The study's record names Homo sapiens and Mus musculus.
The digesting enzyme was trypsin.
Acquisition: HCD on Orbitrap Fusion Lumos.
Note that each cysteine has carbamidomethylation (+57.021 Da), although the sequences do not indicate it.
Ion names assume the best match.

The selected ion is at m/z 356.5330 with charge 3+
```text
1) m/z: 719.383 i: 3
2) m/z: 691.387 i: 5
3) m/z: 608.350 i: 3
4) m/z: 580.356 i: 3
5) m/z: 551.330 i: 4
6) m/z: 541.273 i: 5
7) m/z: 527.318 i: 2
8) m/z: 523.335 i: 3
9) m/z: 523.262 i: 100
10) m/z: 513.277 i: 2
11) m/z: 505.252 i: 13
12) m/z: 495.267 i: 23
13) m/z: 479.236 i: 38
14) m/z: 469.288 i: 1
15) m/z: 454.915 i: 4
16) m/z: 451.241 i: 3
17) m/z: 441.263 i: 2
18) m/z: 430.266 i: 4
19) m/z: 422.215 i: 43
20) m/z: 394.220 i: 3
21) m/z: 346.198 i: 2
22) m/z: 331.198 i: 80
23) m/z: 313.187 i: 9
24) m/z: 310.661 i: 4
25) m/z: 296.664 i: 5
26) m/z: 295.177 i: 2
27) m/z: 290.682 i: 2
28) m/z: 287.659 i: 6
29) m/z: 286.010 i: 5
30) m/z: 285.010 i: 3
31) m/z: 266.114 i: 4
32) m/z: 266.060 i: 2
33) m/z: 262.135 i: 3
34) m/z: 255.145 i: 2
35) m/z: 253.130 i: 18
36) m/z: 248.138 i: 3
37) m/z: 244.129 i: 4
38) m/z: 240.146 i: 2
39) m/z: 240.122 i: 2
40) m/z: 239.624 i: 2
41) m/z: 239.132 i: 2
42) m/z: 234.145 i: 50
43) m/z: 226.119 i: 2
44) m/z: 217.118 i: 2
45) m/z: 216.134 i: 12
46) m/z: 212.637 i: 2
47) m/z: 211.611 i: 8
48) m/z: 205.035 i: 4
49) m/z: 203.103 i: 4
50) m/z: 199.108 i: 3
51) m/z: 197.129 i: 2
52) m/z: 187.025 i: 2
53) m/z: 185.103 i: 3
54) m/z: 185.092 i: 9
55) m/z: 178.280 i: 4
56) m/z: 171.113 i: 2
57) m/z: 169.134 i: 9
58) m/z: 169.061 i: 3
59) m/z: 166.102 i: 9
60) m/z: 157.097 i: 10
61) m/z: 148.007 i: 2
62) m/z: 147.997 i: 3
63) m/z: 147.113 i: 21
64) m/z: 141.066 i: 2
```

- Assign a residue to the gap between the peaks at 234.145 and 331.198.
  Observed difference: 97.053. Matching residue: proline (P). Residue mass: 97.053.

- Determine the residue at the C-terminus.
  That is lysine (K).

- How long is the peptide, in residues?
  Peptide length = 10 residues.

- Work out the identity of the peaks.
  147.11 is y(1) | 157.10 is y(3)-H2O++ | 166.10 is y(3)++ | 169.06 is b(2)-H2O | 169.13 is PV-CO internal | 171.11 is TP-CO internal | 185.09 is PS internal | 197.13 is PV internal | 199.11 is TP internal | 211.61 is b(4)-H2O++ | 216.13 is y(2)-H2O | 217.12 is y(2)-NH3 | 234.15 is y(2) | 262.14 is b(5)-H2O++ | 266.11 is b(3)-H2O | 310.66 is b(6)-H2O++ | 313.19 is y(3)-H2O | 331.20 is y(3) | 422.22 is b(4)-H2O | 430.27 is y(4) | 441.26 is y(8)++ | 513.28 is a(5) | 523.26 is b(5)-H2O | 527.32 is y(5) | 541.27 is b(5) | 551.33 is PRTPV internal | 719.38 is b(7)-H2O

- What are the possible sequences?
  {"EGPRTPVPSK": "confident, 99%"}

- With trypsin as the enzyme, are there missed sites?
  After R4; 1 in total.

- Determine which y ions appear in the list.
  y1, y2, y3, y4, y5 and y8.